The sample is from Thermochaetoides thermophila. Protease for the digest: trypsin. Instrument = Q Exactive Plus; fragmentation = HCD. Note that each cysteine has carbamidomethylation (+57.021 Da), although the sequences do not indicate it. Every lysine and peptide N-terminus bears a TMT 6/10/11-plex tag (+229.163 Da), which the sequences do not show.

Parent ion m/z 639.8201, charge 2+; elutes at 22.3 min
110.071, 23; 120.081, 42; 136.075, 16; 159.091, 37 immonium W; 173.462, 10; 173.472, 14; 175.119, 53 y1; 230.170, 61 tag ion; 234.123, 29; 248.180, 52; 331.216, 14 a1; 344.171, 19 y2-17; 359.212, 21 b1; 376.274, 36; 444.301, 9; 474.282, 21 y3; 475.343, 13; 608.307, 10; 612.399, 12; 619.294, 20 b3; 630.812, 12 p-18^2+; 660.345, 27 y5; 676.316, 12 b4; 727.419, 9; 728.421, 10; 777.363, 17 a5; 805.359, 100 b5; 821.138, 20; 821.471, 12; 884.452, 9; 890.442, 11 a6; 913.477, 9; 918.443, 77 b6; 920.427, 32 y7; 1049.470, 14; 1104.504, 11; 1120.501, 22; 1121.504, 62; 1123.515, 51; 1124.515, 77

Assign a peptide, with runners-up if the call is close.
EMEGELWR
Probability correct: 99%
Alternatives: none close

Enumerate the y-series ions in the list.
y1, y3, y5 and y7.

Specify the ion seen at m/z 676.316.
The m/z 676.316 peak is b4, meaning the first 4 residues (EMEG), charge 1+.

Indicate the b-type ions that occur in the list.
b1, b3, b4, b5 and b6.

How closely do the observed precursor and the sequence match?
The calculated value is m/z 639.8211, and the resulting error is -1.6 ppm.